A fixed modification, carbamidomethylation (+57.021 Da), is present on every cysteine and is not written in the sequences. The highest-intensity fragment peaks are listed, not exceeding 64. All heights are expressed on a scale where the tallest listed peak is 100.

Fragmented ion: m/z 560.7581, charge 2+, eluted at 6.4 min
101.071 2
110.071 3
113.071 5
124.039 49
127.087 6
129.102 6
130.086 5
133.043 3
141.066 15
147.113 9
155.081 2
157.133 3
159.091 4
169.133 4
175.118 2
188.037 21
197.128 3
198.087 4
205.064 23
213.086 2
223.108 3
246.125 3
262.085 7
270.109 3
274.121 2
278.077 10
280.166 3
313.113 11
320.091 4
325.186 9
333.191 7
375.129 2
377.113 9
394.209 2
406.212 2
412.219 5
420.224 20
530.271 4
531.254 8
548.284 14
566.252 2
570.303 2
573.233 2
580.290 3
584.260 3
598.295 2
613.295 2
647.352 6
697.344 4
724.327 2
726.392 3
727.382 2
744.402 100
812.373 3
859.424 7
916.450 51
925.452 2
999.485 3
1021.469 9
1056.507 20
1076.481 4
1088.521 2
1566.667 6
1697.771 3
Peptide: GM[+15.9949]GDPVQSWK
Assignment confidence: very high
Close rivals: nothing close
Modified residues: oxidation on M2
Molecular formula: C48H73N13O16S
Monoisotopic mass: 1119.5019 Da
Precursor error: -0.2 ppm
Matched intensity: 66%
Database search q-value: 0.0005
Residues the ladder does not order: G1-M2
Fragment annotation: 744.402 is y6, 916.450 is y8, 205.064 is b2, 420.224 is y3, 141.066 is b2-CH4SO, 548.284 is y4, 313.113 is b4-CH4SO, 377.113 is b4, 147.113 is y1, 325.186 is internal PVQ, 531.254 is y4-NH3, 859.424 is y7, 262.085 is b3, 333.191 is y2, 647.352 is y5, 129.102 is y1-H2O, 412.219 is internal PVQS, 130.086 is y1-NH3, 530.271 is y4-H2O, 169.133 is internal PV-CO, 198.087 is b3-CH4SO, 320.091 is internal M[+15.9949]GD, 159.091 is imm W, 246.125 is internal SW-CO, 999.485 is y9-CH4SO, 726.392 is y6-H2O, 197.128 is internal PV, 270.109 is internal GDP, 727.382 is y6-NH3, 573.233 is b6, 101.071 is imm Q, 274.121 is internal SW, 598.295 is internal PVQSW, 213.086 is internal DP, 724.327 is b8-CH4SO

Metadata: The digest was prepared with trypsin. The instrument used was Orbitrap Fusion Lumos.